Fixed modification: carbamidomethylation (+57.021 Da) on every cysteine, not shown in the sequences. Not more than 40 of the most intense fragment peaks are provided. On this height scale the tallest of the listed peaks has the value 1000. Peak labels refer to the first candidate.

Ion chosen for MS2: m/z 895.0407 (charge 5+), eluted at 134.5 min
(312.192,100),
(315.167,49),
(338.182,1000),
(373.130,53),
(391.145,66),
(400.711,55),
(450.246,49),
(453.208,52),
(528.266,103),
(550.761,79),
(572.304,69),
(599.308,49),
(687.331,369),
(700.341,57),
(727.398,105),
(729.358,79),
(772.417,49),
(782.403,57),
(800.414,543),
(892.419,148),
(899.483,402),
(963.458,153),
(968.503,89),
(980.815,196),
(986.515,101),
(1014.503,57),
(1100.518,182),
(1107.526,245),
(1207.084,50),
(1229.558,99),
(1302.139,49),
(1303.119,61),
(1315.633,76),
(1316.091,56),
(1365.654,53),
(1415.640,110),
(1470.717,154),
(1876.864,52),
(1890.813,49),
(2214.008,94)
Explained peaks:
* 338.18 = y2
* 453.21 = y3
* 729.36 = y5
* 892.42 = y6
* 963.46 = y7
* 1100.52 = y8
* 550.76 = y8^2
* 1229.56 = y9
* 1415.64 = y10
* 1890.81 = y14
* 1107.53 = y17^2
* 1207.08 = y19^2
* 1365.65 = y22^2
* 1470.72 = y24^2
* 980.82 = y24^3
* 1014.50 = y25^3
* 315.17 = b3
* 572.30 = b6
* 687.33 = b7
* 800.41 = b8
* 400.71 = b8^2
* 899.48 = b9
* 450.25 = b9^2
* 986.52 = b10
* 782.40 = b8-H2O
* 968.50 = b10-H2O
* 772.42 = a8
* 312.19 = int TPL
* 528.27 = int PLTTD
* 599.31 = int PLTTDA
Assignment: KADGSLDLVSTSNAATPLTTDAKPLLTCDVWEHAYYIDYR
ID confidence: high, 99%
Elemental formula: C198H304N50O66S
Monoisotopic mass: 4470.1689 Da
Precursor error: -0.4 ppm
Explained intensity: 88%
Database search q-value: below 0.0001
From protein: Superoxide dismutase (sodB, Q1LR01)
Taxon: Cupriavidus metallidurans
Measured neutral mass: 4470.167 Da

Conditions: Derived from Cupriavidus metallidurans CH34. Sample details: medium: Tris-buffered mineral salt medium with sodium gluconate. Proteins were proteolysed with trypsin. Acquired on Orbitrap Exploris 480 with HCD.